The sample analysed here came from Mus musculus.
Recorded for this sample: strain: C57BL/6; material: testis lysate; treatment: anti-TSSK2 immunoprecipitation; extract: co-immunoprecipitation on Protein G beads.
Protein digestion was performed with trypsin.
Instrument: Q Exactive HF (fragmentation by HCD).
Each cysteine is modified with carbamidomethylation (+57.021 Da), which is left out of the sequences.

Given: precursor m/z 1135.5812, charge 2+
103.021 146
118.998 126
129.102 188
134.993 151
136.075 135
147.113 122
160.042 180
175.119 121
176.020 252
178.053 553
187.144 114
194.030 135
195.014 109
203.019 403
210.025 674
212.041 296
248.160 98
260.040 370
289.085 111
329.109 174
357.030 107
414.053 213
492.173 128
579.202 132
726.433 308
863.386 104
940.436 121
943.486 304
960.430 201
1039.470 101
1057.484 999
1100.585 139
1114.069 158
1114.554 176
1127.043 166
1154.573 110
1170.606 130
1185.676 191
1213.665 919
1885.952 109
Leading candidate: unidentified
Observed mass: 2269.148 Da